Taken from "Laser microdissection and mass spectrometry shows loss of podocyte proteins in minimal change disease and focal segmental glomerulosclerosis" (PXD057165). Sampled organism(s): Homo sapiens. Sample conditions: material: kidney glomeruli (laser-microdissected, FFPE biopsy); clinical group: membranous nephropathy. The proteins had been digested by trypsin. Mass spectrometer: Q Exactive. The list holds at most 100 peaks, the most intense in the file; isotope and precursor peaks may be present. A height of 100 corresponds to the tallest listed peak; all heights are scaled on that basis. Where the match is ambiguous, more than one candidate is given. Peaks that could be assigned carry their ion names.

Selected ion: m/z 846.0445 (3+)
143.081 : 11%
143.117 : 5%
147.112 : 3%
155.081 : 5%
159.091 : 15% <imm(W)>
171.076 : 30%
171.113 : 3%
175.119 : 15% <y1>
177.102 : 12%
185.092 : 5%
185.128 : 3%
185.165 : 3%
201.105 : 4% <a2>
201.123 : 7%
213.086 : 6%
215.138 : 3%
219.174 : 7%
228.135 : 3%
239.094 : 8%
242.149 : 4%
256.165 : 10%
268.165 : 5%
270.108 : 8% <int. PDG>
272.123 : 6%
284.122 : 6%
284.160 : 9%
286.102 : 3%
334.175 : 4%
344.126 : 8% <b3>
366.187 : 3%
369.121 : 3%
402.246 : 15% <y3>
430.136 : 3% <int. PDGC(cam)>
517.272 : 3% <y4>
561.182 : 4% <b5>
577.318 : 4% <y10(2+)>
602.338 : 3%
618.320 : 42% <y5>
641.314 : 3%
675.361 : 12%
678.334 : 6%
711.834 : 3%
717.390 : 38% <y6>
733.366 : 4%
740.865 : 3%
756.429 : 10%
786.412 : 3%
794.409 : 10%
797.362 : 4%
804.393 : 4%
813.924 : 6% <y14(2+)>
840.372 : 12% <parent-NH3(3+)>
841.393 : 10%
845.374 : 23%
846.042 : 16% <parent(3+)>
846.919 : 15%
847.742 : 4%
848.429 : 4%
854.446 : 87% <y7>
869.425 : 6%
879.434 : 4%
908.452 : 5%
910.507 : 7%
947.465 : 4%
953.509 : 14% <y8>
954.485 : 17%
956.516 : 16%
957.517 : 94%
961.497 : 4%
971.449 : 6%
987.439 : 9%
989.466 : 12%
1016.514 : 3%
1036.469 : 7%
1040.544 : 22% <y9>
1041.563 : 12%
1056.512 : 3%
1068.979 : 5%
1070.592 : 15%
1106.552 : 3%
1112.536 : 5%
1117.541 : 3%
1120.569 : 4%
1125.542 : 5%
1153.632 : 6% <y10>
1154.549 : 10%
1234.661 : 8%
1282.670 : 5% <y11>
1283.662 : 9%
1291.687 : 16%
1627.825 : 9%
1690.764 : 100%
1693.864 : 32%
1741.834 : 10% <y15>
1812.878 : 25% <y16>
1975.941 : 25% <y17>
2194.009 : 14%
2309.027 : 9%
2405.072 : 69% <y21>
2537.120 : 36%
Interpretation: MPDGC(cam)YADGTWELSVHVTDLNR [near certain, 99%]
Modifications: carbamidomethylation on C5
Precursor mass error: -1.7 ppm
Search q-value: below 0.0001
Residues the ladder does not order: P2-D3, G4-C5, G9-W11, L20-N21